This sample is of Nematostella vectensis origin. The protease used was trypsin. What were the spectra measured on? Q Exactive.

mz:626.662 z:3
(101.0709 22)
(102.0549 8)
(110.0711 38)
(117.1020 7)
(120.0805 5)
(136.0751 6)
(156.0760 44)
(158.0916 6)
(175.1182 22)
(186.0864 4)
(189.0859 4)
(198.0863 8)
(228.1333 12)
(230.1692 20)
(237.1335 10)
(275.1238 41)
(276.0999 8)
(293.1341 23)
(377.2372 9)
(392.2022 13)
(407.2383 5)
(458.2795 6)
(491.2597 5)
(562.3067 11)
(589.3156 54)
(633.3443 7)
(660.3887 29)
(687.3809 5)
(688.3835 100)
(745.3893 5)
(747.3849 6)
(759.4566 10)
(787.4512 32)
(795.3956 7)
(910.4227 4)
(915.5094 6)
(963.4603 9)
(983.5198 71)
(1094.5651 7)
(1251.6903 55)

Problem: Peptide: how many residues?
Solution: 15 residues long.

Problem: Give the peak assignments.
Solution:
101.0709 → immonium Q
102.0549 → immonium E
110.0711 → immonium H
120.0805 → immonium F
156.0760 → y1
158.0916 → internal NA-CO
186.0864 → internal NA
228.1333 → internal VQ
230.1692 → cleaved tag
237.1335 → internal VH
275.1238 → y2-H2O
293.1341 → y2
377.2372 → b1
392.2022 → y3
407.2383 → internal GIVH
562.3067 → y5
589.3156 → b3
633.3443 → y6
660.3887 → a4
688.3835 → b4
747.3849 → y7
759.4566 → a5
787.4512 → b5
915.5094 → b6
963.4603 → y9

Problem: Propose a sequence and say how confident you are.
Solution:
#1 (tmt)-FDPVVQSENAGIVHH, probability 0.99

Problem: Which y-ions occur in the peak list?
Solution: y1, y2, y3, y5, y6, y7 and y9.